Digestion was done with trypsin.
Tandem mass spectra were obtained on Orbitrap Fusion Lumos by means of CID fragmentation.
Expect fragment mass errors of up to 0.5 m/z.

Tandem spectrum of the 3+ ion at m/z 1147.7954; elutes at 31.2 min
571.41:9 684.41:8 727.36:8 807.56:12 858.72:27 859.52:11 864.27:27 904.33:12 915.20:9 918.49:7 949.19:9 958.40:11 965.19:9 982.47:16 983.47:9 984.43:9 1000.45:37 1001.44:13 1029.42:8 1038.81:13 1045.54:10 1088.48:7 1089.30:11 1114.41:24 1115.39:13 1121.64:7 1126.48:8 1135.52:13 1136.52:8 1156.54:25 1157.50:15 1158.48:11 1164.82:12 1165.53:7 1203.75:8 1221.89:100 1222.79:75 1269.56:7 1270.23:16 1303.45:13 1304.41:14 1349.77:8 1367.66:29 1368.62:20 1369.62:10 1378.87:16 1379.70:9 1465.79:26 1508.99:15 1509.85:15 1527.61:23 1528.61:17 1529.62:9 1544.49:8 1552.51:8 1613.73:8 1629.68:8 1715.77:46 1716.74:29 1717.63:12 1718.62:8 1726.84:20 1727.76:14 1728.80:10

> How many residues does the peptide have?
It contains 28 residues.

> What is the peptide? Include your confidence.
#1 VSC(cam)HTTC(triox)YRPTC(cam)VISTC(cam)PRPLC(cam)C(cam)ASSC(cam)C(cam) (probable)

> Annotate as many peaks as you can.
y20++	1221.89
y14	1715.77
b8	1000.45
y14 iso1	1716.74
y11	1367.66
y14++	858.72
b14++	864.27
b9	1156.54
y9	1114.41
y12	1527.61
b14	1726.84
y11 iso1	1368.62
y12 iso1	1528.61
b8-H2O	982.47
y22++	1378.87
b9 iso1	1157.50
b25++	1508.99
b14 iso1	1727.76
b8 iso1	1001.44
y21++	1303.45
y9 iso1	1115.39
b19++	1164.82
b13++	807.56
y7	904.33
b16++	958.40
b16-H2O++	949.19
b8-H2O iso1	983.47
y15++	915.20
b26++	1552.51
y11++	684.41
b22++	1349.77
b13	1613.73
b21++	1269.56

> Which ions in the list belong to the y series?
y7, y9, y11, y12, y14, y15, y20, y21 and y22.

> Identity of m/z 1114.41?
The ion y9 accounts for m/z 1114.41: the last 9 residues (PLCCASSCC), charge 1+.

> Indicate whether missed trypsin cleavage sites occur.
Missed sites: 0.

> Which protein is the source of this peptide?
Keratin-associated protein 4-5 (KRTAP4-5, Q9BYR2), residues 154 to 181 (other genes whose proteins hold it: 3).